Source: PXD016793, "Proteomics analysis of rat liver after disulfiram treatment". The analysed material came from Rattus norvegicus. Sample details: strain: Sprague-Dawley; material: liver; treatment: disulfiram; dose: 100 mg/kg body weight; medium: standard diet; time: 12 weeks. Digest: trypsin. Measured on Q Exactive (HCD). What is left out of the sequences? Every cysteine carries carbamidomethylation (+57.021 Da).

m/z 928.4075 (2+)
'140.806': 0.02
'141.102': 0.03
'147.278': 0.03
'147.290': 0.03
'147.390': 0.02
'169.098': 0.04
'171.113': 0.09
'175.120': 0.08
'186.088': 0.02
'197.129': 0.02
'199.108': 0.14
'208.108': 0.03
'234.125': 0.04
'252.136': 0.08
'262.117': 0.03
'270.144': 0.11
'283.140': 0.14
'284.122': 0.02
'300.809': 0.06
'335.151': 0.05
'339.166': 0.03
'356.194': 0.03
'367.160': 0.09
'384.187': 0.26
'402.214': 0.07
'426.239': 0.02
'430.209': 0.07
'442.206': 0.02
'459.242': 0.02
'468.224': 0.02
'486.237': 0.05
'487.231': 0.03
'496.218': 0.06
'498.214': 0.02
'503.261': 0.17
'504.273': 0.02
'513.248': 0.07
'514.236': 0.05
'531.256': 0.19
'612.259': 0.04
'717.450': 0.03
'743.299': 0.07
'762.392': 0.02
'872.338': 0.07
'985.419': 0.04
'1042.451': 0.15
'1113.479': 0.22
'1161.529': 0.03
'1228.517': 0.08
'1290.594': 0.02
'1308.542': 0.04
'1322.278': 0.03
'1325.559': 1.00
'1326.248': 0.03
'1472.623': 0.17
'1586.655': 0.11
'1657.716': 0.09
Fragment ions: 1325.559 = y11, 384.187 = b4, 1113.479 = y9, 531.256 = b5, 503.261 = a5, 1472.623 = y12, 1042.451 = y8, 199.108 = b2, 283.140 = int PAN, 1586.655 = y13, 270.144 = b3, 367.160 = b4-NH3, 1657.716 = y14, 171.113 = a2, 1228.517 = y10, 252.136 = b3-H2O, 175.120 = y1, 430.209 = int PANF, 743.299 = y5, 872.338 = y6, 513.248 = b5-H2O, 514.236 = b5-NH3, 335.151 = y2, 985.419 = y7, 612.259 = y4, 169.098 = int PA, 1308.542 = y11-NH3, 234.125 = int NF-CO, 356.194 = a4, 262.117 = int NF, 141.102 = int PA-CO, 186.088 = int AN, 498.214 = y3, 284.122 = int PDA
ID: TPANFPDAGLEMNYCR, 0.99
Modifications: only the fixed ones; Matched intensity: 85%; Bonds covered: 14 of 15; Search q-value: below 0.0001; Organism: Rattus norvegicus; Order not fixed by the main ion series: T1-P2